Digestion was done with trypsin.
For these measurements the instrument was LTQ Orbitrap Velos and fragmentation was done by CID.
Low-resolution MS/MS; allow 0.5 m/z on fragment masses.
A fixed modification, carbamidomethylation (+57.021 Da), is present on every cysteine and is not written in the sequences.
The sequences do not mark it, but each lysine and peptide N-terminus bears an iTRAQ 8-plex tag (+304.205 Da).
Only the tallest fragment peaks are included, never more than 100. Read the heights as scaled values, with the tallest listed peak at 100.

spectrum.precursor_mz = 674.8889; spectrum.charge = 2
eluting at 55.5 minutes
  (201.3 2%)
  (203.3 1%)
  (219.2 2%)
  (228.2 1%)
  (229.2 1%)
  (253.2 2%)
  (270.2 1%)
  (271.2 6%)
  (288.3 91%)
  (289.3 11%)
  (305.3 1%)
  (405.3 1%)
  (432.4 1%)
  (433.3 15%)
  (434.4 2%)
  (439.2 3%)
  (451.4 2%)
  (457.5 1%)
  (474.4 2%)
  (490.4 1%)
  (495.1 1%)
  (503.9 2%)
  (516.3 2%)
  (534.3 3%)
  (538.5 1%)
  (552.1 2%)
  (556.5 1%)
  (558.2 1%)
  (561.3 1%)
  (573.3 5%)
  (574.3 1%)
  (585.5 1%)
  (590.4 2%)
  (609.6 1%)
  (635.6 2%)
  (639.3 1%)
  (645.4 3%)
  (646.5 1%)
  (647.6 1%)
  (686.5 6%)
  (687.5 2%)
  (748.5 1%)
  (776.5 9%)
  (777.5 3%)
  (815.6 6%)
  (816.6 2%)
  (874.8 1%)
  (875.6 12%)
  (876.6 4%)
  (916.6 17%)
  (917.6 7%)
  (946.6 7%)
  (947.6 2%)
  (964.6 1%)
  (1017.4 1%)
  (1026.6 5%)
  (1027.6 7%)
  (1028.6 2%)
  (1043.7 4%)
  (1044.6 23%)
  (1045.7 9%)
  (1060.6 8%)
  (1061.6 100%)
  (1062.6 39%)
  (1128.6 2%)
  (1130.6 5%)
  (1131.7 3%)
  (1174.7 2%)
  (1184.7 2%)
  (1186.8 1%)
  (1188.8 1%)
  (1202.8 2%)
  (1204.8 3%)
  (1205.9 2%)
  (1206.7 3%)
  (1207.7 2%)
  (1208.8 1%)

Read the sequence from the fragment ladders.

Precursor neutral mass is 1347.763 Da (m/z 674.8889, charge state 2+).

y series, C-terminal end first, starting from the mass of water plus a proton (19.018):
y2 288.3: +269.3 = a gap that could be L/I + R
y? 474.4: +186.1 = a gap that could be W, or A + D, or E + G, or S + V
y? 573.3: +98.9 = V
y? 686.5: +113.2 = L/I
y? 815.6: +129.1 = E
y? 916.6: +101.0 = T
Step from the last y ion to MH+: 432.2 = Q with the terminal +304.21

Reading the b ions from the N-terminus, with a proton (1.007) as the start:
b1 433.3: +432.3 = Q with the terminal +304.21
b2 534.3: +101.0 = T
b4 776.5: +242.2 = a gap that could be E + L/I, or N + Q
b5 875.6: +99.1 = V
b6 946.6: +71.0 = A
b7 1061.6: +115.0 = D
Last b ion to MH+ minus water: 269.2 = a gap that could be L/I + R

Putting the steps together: QTELVAD[gap 269.3]. This is not a full sequence. Read L as L or I.

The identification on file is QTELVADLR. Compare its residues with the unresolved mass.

269.3 Da is LR, whose residues add up to 269.185.
Calculated mass 1347.766 Da; observed 1347.763 Da.

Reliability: very high
Annotated peaks: 271.2: y(2)-NH3; 288.3: y(2); 433.3: b(1); 434.4: b(1) 13C; 474.4: y(4); 516.3: b(2)-H2O; 534.3: b(2); 573.3: y(5); 574.3: y(5) 13C; 645.4: b(3)-H2O; 646.5: b(3)-H2O 13C; 686.5: y(6); 687.5: y(6) 13C; 776.5: b(4); 777.5: b(4) 13C; 815.6: y(7); 816.6: y(7) 13C; 875.6: b(5); 876.6: b(5) 13C; 916.6: y(8); 917.6: y(8) 13C; 946.6: b(6); 947.6: b(6) 13C; 1043.7: b(7)-H2O; 1044.6: b(7)-NH3; 1045.7: b(7)-NH3 13C; 1061.6: b(7); 1062.6: b(7) 13C